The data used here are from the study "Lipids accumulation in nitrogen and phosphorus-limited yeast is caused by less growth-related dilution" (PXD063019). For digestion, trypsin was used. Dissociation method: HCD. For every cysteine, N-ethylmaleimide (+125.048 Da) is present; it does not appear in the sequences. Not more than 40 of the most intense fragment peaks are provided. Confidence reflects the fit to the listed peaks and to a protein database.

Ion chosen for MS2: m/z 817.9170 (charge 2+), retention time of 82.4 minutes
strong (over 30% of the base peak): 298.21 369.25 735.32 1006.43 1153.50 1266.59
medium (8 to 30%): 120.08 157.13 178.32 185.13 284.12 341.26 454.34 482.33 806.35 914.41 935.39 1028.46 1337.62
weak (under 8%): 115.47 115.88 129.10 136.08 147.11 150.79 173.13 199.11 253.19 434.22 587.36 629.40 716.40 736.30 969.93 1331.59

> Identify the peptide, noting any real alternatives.
ALLAIFAEAGEDDATK, probability 0.99

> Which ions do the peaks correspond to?
147.11 y1, 434.22 y4, 735.32 y7, 806.35 y8, 935.39 y9, 1006.43 y10, 1153.50 y11, 1266.59 y12, 1337.62 y13, 185.13 b2, 298.21 b3, 369.25 b4, 482.33 b5, 629.40 b6, 129.10 y1-H2O, 157.13 a2, 341.26 a4, 454.34 a5, 120.08 F immonium

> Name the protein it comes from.
General negative regulator of transcription subunit 1 (AAT19DRAFT_13623, A0A2T0AC32, Rhodotorula toruloides), residues 1908 to 1923 (not unique: other genes encoding it, 1).

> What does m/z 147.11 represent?
mz=147.11; ion=y1; description=the last residue (K), charge 1+